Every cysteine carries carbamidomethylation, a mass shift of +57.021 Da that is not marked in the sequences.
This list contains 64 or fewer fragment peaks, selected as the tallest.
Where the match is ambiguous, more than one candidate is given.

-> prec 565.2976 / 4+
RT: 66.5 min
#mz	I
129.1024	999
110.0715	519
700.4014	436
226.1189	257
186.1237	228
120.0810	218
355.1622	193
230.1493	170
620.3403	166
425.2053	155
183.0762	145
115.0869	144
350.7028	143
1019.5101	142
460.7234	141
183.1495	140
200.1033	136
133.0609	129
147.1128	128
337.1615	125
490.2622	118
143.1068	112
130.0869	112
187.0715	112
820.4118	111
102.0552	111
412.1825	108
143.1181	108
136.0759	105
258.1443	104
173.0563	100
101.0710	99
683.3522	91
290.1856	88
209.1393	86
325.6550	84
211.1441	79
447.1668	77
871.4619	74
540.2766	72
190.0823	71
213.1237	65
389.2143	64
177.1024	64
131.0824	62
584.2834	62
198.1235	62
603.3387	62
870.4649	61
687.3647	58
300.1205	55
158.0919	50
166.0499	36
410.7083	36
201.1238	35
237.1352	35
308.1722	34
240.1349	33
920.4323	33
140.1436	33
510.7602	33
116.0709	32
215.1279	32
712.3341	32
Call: AQHVFQ[Deamidated]HAVPQEGKPITNQK (prob. 70%)
Precursor neutral mass: 2257.161 Da
Fragment annotation: 147.1128 -> y1, 389.2143 -> y3, 490.2622 -> y4, 603.3387 -> y5, 700.4014 -> y6, 350.7028 -> y6²⁺, 620.3403 -> y11²⁺, 200.1033 -> b2, 337.1615 -> b3, 712.3341 -> b6, 425.2053 -> b7²⁺, 920.4323 -> b8, 460.7234 -> b8²⁺, 1019.5101 -> b9, 129.1024 -> y1-H2O, 130.0869 -> y1-NH3, 258.1443 -> y2-NH3, 183.0762 -> b2-NH3, 308.1722 -> int. HAV, 355.1622 -> int. PQE, 412.1825 -> int. PQEG, 540.2766 -> int. PQEGK, 101.0710 -> Q immonium, 102.0552 -> E immonium, 110.0715 -> H immonium, 120.0810 -> F immonium

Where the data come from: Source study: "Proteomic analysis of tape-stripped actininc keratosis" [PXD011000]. The sample under study is from Homo sapiens. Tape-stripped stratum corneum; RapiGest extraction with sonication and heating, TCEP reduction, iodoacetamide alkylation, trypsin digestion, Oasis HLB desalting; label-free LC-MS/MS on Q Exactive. The sample: material: skin stratum corneum (tape strip); clinical group: normal skin. Enzymatic digestion was performed using trypsin. Note that the data were acquired on Q Exactive with HCD fragmentation.